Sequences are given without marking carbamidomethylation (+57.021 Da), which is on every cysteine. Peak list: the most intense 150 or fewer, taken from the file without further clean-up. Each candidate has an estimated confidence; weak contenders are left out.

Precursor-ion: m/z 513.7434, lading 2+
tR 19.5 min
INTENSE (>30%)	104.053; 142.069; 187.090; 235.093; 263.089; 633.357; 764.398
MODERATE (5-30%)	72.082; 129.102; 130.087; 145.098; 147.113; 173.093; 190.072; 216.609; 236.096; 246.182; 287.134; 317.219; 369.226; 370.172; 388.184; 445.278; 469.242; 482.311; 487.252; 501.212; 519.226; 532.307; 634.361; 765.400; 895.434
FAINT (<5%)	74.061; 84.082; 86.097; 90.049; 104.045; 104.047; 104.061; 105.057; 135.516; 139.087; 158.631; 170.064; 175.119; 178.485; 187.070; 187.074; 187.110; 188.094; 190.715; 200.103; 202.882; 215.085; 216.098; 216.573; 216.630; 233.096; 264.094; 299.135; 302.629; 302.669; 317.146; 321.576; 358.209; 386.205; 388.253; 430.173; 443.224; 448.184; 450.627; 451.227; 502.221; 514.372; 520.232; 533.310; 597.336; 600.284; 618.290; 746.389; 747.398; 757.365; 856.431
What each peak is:
ion	m/z
imm V	72.082
imm T	74.061
imm K-17	84.082
imm M	104.053
imm M 13C	105.057
y(1)-18	129.102
y(1)-17	130.087
y(1)	147.113
int. GAA	200.103
int. MT-18	215.085
int. SGA	216.098
int. MT	233.096
a(2)	235.093
a(2) 13C	236.096
y(2)	246.182
b(2)	263.089
b(2) 13C	264.094
int. SGAA	287.134
int. TSGA	317.146
y(3)	317.219
y(4)	388.253
y(5)	445.278
y(6)	532.307
y(6) 13C	533.310
y(7)	633.357
y(7) 13C	634.361
y(8)-18	746.389
y(8)-18 13C	747.398
y(8)	764.398
y(8) 13C	765.400
y(9)	895.434
Suggested sequence: MMMTSGAAVK 99%
Mods: none; Mass error: +1.4 ppm; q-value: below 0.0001; Species: Echinococcus multilocularis

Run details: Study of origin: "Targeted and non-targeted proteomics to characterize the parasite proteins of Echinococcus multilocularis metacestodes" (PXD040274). organism=Echinococcus multilocularis. Conditions of this sample: material: metacestode vesicle tissue; method: nanoLC C18, Q Exactive, data-dependent label-free. The protease here was trypsin. Note that fragmentation was by HCD.